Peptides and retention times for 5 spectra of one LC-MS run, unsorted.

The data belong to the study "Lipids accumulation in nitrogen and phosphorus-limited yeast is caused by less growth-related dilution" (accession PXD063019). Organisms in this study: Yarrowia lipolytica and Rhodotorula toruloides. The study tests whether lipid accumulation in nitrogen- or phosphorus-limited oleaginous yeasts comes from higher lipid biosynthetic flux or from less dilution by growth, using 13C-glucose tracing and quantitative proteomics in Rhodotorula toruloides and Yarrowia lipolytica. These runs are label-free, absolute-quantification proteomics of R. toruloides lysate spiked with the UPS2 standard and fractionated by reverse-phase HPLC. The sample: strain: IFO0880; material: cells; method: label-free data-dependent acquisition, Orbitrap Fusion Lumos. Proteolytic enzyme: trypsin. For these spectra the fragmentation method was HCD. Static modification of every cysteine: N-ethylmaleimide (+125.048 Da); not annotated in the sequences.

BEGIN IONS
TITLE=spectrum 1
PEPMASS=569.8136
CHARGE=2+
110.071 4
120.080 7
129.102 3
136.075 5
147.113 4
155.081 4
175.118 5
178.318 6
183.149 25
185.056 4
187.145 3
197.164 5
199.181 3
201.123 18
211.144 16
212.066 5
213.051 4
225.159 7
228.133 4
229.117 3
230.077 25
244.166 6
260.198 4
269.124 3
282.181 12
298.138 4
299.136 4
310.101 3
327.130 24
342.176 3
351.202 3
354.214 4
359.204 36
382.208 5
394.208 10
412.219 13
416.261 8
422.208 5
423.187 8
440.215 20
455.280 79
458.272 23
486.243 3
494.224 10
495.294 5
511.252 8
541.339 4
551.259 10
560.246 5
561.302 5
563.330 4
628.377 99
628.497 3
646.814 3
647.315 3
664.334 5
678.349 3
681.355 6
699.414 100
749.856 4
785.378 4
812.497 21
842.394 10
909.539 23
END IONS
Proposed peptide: DNPLAGLVPSR
Confidence in the match: firm, 99%
Assigned peaks: {"175.12": "y1", "183.15": "internal PL-28", "211.14": "internal PL", "212.07": "b2-18", "213.05": "b2-17", "230.08": "b2", "282.18": "internal PLA", "299.14": "a3", "310.10": "b3-17", "327.13": "b3", "342.18": "y3-17", "359.20": "y3", "412.22": "a4", "423.19": "b4-17", "440.22": "b4", "455.28": "y9^2", "458.27": "y4", "494.22": "b5-17", "511.25": "b5", "561.30": "precursor-17^2", "628.38": "y6", "664.33": "b7-17", "681.36": "b7", "699.41": "y7", "812.50": "y8"}
RT (min): 68.7

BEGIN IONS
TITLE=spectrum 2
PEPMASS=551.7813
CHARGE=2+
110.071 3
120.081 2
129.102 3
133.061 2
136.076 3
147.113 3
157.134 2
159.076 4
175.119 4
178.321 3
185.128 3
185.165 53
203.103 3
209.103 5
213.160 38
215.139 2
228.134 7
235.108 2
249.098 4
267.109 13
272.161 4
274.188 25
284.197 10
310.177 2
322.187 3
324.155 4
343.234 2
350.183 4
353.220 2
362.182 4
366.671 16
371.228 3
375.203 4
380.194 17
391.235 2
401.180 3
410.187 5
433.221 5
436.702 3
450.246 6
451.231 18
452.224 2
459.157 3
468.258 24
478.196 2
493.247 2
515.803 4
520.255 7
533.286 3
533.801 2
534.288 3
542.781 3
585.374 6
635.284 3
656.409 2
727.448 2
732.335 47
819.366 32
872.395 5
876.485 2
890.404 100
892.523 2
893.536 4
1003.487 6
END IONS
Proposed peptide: VLASPDMDVR
Confidence in the match: firm, 99%
Assigned peaks: {"157.13": "internal LA-28", "159.08": "internal AS", "175.12": "y1", "185.13": "internal LA", "185.17": "a2", "213.16": "b2", "272.16": "internal LAS", "274.19": "y2", "284.20": "b3", "343.23": "a4", "353.22": "b4-18", "366.67": "y6^2", "371.23": "b4", "401.18": "y7-18^2", "410.19": "y7^2", "436.70": "y8-18^2", "459.16": "internal PDMD", "493.25": "y9-18^2", "520.26": "y4", "542.78": "precursor-18^2", "635.28": "y5", "732.34": "y6", "819.37": "y7", "872.40": "y8-18", "890.40": "y8", "1003.49": "y9"}
RT (min): 43.6

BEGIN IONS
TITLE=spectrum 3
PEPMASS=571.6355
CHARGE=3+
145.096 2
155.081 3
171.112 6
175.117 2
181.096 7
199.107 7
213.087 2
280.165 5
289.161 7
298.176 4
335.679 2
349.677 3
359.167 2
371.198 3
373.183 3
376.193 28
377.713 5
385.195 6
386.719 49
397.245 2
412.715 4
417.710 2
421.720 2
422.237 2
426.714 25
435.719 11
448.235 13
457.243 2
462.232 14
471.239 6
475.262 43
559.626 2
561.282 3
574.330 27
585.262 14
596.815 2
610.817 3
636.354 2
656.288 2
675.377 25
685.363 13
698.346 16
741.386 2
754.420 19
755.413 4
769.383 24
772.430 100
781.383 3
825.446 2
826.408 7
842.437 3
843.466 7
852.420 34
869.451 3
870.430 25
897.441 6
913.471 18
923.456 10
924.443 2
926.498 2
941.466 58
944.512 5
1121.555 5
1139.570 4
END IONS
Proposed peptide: SERPDLATAPTVVSGGR
Confidence in the match: firm, 99%
Assigned peaks: {"171.11": "internal PT-28", "175.12": "y1", "181.10": "internal PT-18", "199.11": "internal PT", "213.09": "internal PD", "280.17": "internal PTV-18", "289.16": "y3", "298.18": "internal PTV", "349.68": "b6^2", "359.17": "y4-17", "373.18": "b3", "376.19": "y4", "377.71": "y8-18^2", "385.20": "b7^2", "386.72": "y8^2", "397.25": "internal PTVV", "422.24": "y9^2", "426.71": "b8-18^2", "435.72": "b8^2", "462.23": "b9-18^2", "471.24": "b9^2", "475.26": "y5", "561.28": "b11-18^2", "574.33": "y6", "585.26": "b5", "610.82": "b12-18^2", "675.38": "y7", "698.35": "b6", "741.39": "b15^2", "754.42": "y8-18", "769.38": "b7", "772.43": "y8", "842.44": "a8", "843.47": "y9", "852.42": "b8-18", "870.43": "b8", "913.47": "a9", "923.46": "b9-18", "924.44": "b9-17", "926.50": "y10-18", "941.47": "b9", "944.51": "y10", "1121.56": "b11-18", "1139.57": "b11"}
RT (min): 42.2

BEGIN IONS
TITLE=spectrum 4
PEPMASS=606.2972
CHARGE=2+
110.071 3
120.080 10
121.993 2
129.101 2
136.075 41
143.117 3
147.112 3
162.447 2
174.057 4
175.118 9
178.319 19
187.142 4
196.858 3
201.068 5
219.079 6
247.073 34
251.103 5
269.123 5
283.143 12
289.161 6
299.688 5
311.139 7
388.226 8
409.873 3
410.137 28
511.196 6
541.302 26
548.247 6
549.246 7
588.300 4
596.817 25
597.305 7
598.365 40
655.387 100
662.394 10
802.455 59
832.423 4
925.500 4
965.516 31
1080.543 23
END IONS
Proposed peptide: MDYFGPIVNR
Confidence in the match: firm, 99%
Assigned peaks: {"120.08": "F immonium", "136.08": "Y immonium", "175.12": "y1", "219.08": "a2", "247.07": "b2", "283.14": "internal YF-28", "289.16": "y2", "299.69": "y5^2", "311.14": "internal YF", "388.23": "y3", "410.14": "b3", "598.37": "y5", "655.39": "y6", "802.46": "y7", "965.52": "y8", "1080.54": "y9"}
RT (min): 62.5

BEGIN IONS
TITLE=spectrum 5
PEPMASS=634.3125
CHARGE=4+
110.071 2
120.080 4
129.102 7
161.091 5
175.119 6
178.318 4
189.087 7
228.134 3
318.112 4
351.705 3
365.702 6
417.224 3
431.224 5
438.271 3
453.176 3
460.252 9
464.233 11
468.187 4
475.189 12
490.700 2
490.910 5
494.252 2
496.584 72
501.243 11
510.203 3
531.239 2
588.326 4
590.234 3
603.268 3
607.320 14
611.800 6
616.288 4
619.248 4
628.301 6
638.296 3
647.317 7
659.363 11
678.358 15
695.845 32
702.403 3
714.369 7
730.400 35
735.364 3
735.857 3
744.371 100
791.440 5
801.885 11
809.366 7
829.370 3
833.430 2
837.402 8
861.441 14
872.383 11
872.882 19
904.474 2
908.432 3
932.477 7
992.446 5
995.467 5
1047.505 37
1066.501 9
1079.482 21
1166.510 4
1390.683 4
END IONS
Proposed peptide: ARNVFAAMADPPAGVASVGNHPNDR
Confidence in the match: firm, 99%
Assigned peaks: {"110.07": "H immonium", "120.08": "F immonium", "175.12": "y1", "228.13": "internal AGV", "318.11": "internal MAD", "365.70": "b7^2", "431.22": "b8^2", "464.23": "y14^3", "496.58": "y15^3", "501.24": "y4", "588.33": "b5", "611.80": "y12^2", "638.30": "y5", "647.32": "y13^2", "659.36": "b6", "695.85": "y14^2", "702.40": "a7", "730.40": "b7", "735.36": "y15-18^2", "735.86": "y15-17^2", "744.37": "y15^2", "801.89": "y16^2", "809.37": "y7", "837.40": "y17^2", "861.44": "b8", "908.43": "y8", "932.48": "b9", "995.47": "y9", "1047.51": "b10", "1066.50": "y10", "1390.68": "y14"}
RT (min): 55.7